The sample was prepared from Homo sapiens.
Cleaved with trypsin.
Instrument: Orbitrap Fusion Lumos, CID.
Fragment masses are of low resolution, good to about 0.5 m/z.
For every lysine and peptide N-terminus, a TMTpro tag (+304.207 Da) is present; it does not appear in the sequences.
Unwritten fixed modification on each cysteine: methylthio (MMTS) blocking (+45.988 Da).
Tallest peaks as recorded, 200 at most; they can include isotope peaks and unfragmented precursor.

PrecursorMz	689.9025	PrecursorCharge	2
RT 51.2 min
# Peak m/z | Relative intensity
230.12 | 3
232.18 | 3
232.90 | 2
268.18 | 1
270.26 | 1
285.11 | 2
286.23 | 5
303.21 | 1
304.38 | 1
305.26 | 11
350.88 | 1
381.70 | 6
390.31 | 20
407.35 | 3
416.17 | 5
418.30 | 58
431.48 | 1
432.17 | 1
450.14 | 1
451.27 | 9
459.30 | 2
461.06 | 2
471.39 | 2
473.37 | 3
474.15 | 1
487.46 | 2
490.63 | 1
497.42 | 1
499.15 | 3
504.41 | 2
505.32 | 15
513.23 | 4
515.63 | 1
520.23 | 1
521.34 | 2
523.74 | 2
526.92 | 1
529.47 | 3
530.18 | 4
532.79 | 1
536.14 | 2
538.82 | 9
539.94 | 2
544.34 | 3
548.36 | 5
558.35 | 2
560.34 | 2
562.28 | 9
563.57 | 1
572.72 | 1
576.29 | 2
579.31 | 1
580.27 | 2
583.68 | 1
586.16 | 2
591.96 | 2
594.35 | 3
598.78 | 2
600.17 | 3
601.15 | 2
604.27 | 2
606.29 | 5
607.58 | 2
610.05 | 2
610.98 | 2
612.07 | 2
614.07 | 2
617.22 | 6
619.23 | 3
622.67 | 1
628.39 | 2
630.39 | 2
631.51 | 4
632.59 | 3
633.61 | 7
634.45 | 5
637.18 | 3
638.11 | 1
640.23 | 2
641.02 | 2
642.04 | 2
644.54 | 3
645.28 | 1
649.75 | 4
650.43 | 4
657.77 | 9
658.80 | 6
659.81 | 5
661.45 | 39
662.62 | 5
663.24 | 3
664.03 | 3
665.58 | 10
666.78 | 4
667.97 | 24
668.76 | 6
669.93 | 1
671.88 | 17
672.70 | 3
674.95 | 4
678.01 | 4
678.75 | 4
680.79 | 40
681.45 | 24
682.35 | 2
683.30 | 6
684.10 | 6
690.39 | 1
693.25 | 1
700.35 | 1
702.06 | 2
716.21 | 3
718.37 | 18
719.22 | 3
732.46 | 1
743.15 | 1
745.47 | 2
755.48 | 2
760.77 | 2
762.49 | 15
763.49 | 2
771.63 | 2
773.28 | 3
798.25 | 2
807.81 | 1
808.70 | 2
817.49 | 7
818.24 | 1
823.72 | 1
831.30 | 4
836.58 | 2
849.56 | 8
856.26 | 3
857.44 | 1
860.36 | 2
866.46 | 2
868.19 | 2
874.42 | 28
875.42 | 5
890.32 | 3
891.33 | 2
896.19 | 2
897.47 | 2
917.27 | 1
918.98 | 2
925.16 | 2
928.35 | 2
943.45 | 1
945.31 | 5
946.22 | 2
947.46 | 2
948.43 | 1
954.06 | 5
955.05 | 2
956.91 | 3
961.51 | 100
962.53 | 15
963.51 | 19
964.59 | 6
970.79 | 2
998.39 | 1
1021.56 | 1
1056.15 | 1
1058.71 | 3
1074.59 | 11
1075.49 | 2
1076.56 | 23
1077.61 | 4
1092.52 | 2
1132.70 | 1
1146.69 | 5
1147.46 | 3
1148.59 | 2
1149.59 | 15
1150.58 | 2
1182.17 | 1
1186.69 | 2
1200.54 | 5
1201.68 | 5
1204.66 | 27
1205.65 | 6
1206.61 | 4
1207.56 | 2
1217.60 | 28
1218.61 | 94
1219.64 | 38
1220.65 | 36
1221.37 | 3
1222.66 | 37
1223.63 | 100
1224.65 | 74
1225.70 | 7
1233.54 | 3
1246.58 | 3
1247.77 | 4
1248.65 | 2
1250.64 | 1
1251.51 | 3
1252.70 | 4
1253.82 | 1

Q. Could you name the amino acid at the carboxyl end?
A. Arginine, R.

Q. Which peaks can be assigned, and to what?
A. 390.31 is a1, 416.17 is y3, 418.30 is b1, 505.32 is b2, 513.23 is y4-17, 544.34 is b3-18, 562.28 is b3, 661.45 is b4, 662.62 is b4+i, 680.79 is prec-18(2+), 718.37 is y6, 719.22 is y6+i, 762.49 is b5, 763.49 is b5+i, 817.49 is y7, 849.56 is b6, 874.42 is y8, 875.42 is y8+i, 961.51 is y9, 962.53 is y9+i, 963.51 is b7, 964.59 is b7+i, 1076.56 is b8, 1077.61 is b8+i, 1204.66 is b9, 1205.65 is b9+i

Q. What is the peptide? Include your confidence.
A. LSGVTSNIQR (0.99)